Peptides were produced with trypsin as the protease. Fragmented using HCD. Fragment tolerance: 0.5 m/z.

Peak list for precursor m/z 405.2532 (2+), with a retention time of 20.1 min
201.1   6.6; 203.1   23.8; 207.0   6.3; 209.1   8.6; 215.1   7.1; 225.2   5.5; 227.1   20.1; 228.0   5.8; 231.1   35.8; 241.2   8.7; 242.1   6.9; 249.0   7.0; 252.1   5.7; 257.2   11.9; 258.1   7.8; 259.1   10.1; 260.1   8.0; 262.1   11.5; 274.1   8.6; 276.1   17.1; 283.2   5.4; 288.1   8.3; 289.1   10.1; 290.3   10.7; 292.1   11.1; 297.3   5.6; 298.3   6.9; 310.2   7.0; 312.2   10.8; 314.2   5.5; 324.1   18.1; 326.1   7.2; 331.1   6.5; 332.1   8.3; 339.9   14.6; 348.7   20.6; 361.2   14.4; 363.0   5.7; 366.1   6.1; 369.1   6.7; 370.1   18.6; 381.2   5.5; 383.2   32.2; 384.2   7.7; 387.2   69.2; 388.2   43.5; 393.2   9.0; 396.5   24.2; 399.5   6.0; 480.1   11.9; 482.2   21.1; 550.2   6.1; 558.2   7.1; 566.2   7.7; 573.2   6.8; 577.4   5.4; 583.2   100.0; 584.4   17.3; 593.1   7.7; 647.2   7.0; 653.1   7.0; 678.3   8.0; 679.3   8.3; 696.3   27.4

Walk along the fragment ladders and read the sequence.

The neutral mass of the precursor (m/z 405.2532, 2+) is 808.492 Da.

y series | from C-terminus | start H2O + H+ (19.018):
y2 312.2: +293.2 = a gap, perhaps H + R
y3 383.2: +71.0 = A
y4 482.2: +99.0 = V
y5 583.2: +101.0 = T
y6 696.3: +113.1 = L/I
What is left from the last y ion to MH+: 113.2 = L/I

From these steps alone: LLTVA<293.2>. L = Leu or Ile.

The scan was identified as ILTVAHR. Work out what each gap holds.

HR weighs 293.160, for the gap of 293.2.
The peptide's calculated mass is 808.492 Da.

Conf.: very strong
Peak assignments:
| m/z | ion |
|---|---|
| 209.1 | b2-H2O |
| 227.1 | b2 |
| 292.1 | y5(2+) |
| 310.2 | b3-H2O |
| 312.2 | y2 |
| 348.7 | y6(2+) |
| 383.2 | y3 |
| 384.2 | y3 13C |
| 396.5 | prec-H2O(2+) |
| 482.2 | y4 |
| 566.2 | y5-NH3 |
| 583.2 | y5 |
| 584.4 | y5 13C |
| 696.3 | y6 |